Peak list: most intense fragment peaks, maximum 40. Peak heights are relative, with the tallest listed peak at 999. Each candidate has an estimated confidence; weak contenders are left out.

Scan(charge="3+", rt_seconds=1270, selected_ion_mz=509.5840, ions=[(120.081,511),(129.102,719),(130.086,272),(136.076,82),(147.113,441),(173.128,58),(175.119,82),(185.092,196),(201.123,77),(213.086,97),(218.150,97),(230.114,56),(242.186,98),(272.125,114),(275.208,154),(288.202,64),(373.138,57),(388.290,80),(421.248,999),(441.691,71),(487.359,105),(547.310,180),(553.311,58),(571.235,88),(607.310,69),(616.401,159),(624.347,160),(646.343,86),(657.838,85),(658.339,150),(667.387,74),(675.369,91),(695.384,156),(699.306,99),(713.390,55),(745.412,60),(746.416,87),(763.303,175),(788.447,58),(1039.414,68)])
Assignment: DPTQEDPREVAAAK
Probability correct: 0.90
Chemical formula: C63H103N19O25
Calculated mass: 1525.7372 Da
Observed mass: 1525.730 Da
Stretches of unproven order: D1-P2, Q4-E5, P7-A12
Identified fragments:
147.11  y1
218.15  y2
421.25  y8^2
607.31  y11^2
657.84  y12^2
213.09  b2
571.24  b5
129.10  y1-H2O
130.09  y1-NH3
201.12  y2-NH3
185.09  a2
553.31  int(PREVA)
624.35  int(PREVAA)
Likely also present: SM[Oxidation]REEGGFEVIKK (3+), giving y2 275.21, y3 388.29, y4 487.36, y5 616.40, b7 763.30, b9 1039.41

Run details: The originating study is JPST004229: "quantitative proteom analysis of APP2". Species of origin: Arabidopsis thaliana. Protein digestion was performed with trypsin. These are HCD spectra acquired on Orbitrap Exploris 480.